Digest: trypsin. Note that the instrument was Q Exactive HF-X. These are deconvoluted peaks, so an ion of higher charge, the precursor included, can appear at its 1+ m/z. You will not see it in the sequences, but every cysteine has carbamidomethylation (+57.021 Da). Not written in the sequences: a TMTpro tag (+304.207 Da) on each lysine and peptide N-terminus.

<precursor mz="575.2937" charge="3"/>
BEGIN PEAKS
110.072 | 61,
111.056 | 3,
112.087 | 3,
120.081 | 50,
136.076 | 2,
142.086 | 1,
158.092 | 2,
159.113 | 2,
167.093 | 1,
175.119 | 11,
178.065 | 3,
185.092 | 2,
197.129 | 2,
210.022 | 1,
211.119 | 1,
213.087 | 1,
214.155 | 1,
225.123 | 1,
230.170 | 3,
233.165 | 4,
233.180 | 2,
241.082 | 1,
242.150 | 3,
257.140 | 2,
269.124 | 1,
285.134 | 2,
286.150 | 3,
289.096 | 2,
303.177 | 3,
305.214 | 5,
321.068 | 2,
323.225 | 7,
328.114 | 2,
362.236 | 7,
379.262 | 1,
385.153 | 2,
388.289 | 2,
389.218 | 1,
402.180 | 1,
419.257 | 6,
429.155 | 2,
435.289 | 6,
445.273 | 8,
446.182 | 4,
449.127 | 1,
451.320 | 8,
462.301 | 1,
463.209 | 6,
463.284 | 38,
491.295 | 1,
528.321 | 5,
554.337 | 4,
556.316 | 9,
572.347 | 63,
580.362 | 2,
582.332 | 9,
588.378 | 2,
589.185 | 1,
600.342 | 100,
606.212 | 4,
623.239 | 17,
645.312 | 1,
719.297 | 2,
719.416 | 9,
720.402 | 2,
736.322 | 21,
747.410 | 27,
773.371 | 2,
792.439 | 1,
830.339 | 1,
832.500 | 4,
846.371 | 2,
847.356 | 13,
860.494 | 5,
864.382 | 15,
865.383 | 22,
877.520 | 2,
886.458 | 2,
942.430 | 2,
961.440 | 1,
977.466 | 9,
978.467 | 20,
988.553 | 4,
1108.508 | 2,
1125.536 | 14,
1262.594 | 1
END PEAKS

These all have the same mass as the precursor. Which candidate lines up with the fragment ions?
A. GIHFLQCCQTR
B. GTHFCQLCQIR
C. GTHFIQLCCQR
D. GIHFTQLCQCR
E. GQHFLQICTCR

C, peptide GTHFIQLCCQR. Matched b and y ion counts: 2 for A, 6 for B, 13 for C, 8 for D and 2 for E.

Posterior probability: 0.99
Peaks accounted for: imm. H at 110.072, imm. R-NH3 at 112.087, imm. F at 120.081, y1-NH3 at 158.092, y1 at 175.119, internal-IQ-CO at 214.155, internal-IQ at 242.150, internal-HF-CO at 257.140, internal-HF at 285.134, y2-NH3 at 286.150, internal-CQ at 289.096, y2 at 303.177, tag ion at 305.214, internal-CC at 321.068, b1 at 362.236, internal-FIQ at 389.218, internal-QLC at 402.180, a2 at 435.289, b2-H2O at 445.273, y3-NH3 at 446.182, internal-CCQ at 449.127, y3 at 463.209, b2 at 463.284, a3 at 572.347, b3-H2O at 582.332, b3 at 600.342, y4-NH3 at 606.212, y4 at 623.239, y5-NH3 at 719.297, a4 at 719.416, y5 at 736.322, b4 at 747.410, a5 at 832.500, y6-NH3 at 847.356, b5 at 860.494, y6 at 864.382, y7 at 977.466, b6 at 988.553